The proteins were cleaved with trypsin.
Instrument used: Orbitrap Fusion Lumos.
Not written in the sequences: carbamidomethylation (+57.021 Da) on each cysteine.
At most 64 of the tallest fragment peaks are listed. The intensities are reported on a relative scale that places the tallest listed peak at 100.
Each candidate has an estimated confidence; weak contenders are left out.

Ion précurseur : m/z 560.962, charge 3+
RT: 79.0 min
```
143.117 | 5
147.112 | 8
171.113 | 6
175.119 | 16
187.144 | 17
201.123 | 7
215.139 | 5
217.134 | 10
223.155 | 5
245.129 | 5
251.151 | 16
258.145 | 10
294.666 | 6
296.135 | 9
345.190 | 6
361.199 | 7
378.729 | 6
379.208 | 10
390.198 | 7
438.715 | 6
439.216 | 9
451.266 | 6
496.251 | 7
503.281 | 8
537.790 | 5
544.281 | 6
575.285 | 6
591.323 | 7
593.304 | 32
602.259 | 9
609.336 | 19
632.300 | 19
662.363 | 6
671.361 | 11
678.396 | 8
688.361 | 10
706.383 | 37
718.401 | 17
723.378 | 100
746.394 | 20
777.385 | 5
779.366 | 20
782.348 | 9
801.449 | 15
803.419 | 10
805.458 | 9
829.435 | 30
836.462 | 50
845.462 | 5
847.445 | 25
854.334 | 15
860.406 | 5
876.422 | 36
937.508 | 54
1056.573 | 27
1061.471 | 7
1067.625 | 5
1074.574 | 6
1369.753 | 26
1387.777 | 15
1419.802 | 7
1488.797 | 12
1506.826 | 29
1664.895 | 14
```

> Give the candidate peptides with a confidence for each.
HLQVDLVPFGNADQK [99%]

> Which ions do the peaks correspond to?
706.383 [b_6] | 876.422 [y_8] | 593.304 [b_5] | 779.366 [y_7] | 632.300 [y_6] | 251.151 [b_2] | 258.145 [y_2-NH3] | 379.208 [b_3] | 602.259 [int PFGNAD] | 805.458 [b_7] | 678.396 [a_6] | 147.112 [y_1] | 390.198 [y_3] | 361.199 [b_3-H2O] | 575.285 [y_5] | 438.715 [y_8²⁺] | 223.155 [a_2]
Probable co-eluting peptide: TGHSLLHTLYGQSLR [z=3] - 175.119 [y_1] | 296.135 [b_3] | 496.251 [b_5] | 609.336 [b_6] | 723.378 [y_6] | 746.394 [b_7] | 836.462 [y_7] | 847.445 [b_8] | 937.508 [y_8] | 1074.574 [y_9] | 1387.777 [y_12]